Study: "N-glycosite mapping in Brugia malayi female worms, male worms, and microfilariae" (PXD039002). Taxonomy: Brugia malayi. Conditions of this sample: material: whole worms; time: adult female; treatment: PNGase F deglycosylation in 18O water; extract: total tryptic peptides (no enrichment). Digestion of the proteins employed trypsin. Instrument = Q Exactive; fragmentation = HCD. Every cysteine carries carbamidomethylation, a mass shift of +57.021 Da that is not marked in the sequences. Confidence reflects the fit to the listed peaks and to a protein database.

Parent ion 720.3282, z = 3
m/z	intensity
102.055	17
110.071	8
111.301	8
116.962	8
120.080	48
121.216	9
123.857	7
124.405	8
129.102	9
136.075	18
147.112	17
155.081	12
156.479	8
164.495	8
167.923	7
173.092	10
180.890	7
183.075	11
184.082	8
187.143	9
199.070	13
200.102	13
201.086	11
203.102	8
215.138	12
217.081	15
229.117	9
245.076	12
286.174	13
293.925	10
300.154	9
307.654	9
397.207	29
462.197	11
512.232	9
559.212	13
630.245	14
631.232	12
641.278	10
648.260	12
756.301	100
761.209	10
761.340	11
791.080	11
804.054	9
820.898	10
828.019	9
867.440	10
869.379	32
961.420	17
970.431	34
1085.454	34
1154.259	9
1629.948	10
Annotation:
y1	147.11
y3	397.21
y4	512.23
y5	641.28
y6	756.30
y7	869.38
y8	970.43
y9	1085.45
b2	200.10
b4	462.20
b6	648.26
b7	761.34
b9	961.42
y1-H2O	129.10
b2-NH3	183.08
b5-H2O	559.21
b6-H2O	630.25
b6-NH3	631.23
int. AE-CO	173.09
int. TL-CO	187.14
int. DT-H2O	199.07
int. AE	201.09
int. TL	215.14
int. DT	217.08
int. LD	229.12
int. N[Deamidated]E	245.08
int. DAI	300.15
imm E	102.06
imm F	120.08
imm Y	136.08
Peptide: QAFDDAIAELDTLN[Deamidated]EDSYK
Probability correct: 99%
Next best: none in contention
Chemical formula: C93H139N21O38; Monoisotopic mass: 2157.9590 Da; Intensity explained: 73%; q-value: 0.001; Order not shown by the fragments: Q1-A2, F3-D4, D5-A6, A8-E9, S17-Y18